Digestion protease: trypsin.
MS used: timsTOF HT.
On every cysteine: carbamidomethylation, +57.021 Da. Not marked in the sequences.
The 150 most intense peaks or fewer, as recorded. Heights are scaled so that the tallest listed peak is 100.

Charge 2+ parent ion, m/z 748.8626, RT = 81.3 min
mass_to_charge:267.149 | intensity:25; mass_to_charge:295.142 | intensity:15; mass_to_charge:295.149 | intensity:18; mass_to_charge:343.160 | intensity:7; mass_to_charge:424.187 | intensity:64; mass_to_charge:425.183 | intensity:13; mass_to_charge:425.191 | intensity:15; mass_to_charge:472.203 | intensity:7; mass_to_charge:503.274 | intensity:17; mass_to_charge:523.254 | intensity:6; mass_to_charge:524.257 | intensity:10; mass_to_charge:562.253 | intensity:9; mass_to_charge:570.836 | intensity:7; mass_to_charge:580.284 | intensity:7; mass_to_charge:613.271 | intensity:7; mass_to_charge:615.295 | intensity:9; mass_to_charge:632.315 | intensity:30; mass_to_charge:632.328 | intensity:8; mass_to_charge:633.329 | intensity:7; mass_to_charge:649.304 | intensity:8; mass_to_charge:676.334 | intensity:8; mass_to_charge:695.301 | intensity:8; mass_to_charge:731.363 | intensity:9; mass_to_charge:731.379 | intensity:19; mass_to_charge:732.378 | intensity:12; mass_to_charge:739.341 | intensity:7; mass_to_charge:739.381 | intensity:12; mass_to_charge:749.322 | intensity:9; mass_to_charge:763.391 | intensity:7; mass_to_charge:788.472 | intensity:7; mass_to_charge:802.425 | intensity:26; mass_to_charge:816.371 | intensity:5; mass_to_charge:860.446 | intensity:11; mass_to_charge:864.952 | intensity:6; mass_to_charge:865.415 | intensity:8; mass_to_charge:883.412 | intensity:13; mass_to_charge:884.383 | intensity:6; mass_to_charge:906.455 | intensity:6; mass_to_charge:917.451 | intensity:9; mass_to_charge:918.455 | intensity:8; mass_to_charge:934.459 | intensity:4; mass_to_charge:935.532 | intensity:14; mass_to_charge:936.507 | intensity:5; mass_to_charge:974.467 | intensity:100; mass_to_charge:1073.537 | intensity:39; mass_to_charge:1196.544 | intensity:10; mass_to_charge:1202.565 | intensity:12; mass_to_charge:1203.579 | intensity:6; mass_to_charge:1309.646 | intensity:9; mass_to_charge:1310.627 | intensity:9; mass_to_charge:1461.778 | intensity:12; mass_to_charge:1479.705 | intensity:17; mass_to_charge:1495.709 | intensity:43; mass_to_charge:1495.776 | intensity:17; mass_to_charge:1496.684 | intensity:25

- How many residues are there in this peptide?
  Peptide length = 13 residues.

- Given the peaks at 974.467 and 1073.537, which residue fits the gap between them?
  They sit 99.070 apart, and that matches valine (V) (residue mass 99.068).

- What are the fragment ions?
  267.149 a2
295.142 b2
343.160 internal VGDA
424.187 b3
425.191 b3+i
503.274 y4
523.254 b4
580.284 b5
615.295 y5-NH3
632.315 y5
695.301 b6
731.379 y6
732.378 y6+i
802.425 y7
865.415 b8
917.451 y8
918.455 y8+i
974.467 y9
1073.537 y10
1202.565 y11

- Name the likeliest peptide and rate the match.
  - FFEVGDAVEAAWR (confidence 0.99)

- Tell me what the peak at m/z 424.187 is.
  The peak at m/z 424.187 is the ion b3, which here means the first 3 residues (FFE), charge 1+.

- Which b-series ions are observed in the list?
  b2, b3, b4, b5, b6 and b8.

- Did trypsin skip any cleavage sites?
  No.

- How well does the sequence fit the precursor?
  Since the calculated m/z is 748.8621, the error works out to +0.7 ppm.